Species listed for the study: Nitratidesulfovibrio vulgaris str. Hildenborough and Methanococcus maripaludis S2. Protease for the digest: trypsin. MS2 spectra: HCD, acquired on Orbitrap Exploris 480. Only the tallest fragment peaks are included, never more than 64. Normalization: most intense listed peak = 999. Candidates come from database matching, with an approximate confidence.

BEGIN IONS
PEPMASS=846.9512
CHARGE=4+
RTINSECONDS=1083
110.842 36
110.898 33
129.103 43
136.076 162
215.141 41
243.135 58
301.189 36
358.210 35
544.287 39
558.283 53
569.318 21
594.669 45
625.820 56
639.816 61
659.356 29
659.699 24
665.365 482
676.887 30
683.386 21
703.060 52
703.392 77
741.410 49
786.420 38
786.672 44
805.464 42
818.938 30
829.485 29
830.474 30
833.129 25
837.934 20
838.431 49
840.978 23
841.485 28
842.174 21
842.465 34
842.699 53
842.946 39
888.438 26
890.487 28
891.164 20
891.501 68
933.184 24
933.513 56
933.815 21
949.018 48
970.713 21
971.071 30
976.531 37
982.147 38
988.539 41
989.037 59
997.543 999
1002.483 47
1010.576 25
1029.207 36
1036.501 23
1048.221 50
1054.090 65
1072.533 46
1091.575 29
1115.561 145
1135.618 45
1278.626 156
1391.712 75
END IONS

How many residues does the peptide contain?
33 residues long.

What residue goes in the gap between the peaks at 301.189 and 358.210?
The interval measures 57.021 and matches glycine (G), residue mass 57.021.

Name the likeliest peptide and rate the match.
{"LESEEKTAGGLYIPDTAKEKPSRGEVVAAGPGK": 0.99}

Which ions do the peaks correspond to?
m/z 129.103: y1-H2O+
m/z 136.076: imm(Y)
m/z 215.141: a2+
m/z 243.135: b2+
m/z 301.189: y3+
m/z 358.210: y4+
m/z 558.283: b11++
m/z 594.669: y18+++
m/z 639.816: b12++
m/z 665.365: y20+++
m/z 676.887: y14++
m/z 703.060: y21+++
m/z 703.392: y21+++ iso1
m/z 741.410: y15++
m/z 786.420: y31++++
m/z 786.672: y31++++ iso1
m/z 805.464: y16++
m/z 833.129: y25+++
m/z 840.978: y17++
m/z 841.485: y17++ iso1
m/z 842.699: precursor-NH3++++
m/z 842.946: precursor-NH3++++ iso1
m/z 888.438: b8+
m/z 890.487: y27+++
m/z 891.501: y18++
m/z 933.184: y28+++
m/z 933.513: y28+++ iso1
m/z 949.018: y19++
m/z 988.539: y20-H2O++
m/z 989.037: y20-NH3++
m/z 997.543: y20++
m/z 1002.483: b10+
m/z 1048.221: y31+++
m/z 1054.090: y21++
m/z 1115.561: b11+
m/z 1135.618: y22++
m/z 1278.626: b12+
m/z 1391.712: b13+